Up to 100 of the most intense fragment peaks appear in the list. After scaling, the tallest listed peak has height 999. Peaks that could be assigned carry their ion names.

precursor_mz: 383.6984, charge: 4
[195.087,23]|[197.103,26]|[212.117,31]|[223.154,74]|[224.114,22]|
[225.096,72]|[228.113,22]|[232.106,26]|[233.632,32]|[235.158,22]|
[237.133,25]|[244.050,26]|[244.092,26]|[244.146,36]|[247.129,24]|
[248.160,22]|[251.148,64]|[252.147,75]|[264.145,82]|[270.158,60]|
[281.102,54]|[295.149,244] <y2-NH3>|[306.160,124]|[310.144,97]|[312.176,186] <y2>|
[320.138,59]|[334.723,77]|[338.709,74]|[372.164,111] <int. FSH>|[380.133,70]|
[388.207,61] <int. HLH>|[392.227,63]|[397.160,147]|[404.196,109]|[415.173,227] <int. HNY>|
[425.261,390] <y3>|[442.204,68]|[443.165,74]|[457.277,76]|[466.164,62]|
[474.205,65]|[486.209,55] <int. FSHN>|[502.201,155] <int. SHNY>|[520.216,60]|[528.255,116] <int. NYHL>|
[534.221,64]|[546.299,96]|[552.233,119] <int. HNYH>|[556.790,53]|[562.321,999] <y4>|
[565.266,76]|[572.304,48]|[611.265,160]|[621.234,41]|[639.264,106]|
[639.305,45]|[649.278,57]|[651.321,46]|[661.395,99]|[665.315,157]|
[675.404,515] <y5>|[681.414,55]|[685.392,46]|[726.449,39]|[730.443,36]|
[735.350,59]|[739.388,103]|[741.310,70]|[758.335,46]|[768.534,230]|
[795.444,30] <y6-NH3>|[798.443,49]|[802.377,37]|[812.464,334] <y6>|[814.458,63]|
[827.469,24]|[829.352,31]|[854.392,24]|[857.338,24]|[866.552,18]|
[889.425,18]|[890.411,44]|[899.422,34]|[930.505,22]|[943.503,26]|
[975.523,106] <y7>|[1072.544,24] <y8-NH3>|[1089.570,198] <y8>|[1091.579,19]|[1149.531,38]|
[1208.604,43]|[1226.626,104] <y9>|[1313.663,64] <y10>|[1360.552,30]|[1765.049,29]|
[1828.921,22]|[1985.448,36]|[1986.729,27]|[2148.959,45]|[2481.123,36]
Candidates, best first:
* AFSHNYHLHIHR	99%
Modifications: none; Calculated monoisotopic mass: 1530.7593 Da; Cleavages seen: 9 of 11; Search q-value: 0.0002; Protein: Predicted gene, EG630579 (Zfp808, Q6P8L0); Location: 393-404; Taxon: Mus musculus; Measured neutral mass: 1530.764 Da; Order not fixed by the main ion series: A1-F2, H11-R12

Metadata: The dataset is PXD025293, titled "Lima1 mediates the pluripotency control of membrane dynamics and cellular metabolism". The sample was sourced from Mus musculus. Recorded for this sample: treatment: proximity-dependent biotinylation of Lima1 interactors; extract: anti-biotin antibody enrichment of biotinylated peptides. Enzyme: trypsin. The measurements were made on timsTOF Pro. Where isotope peaks gave a fragment's charge, it was converted to its singly charged m/z.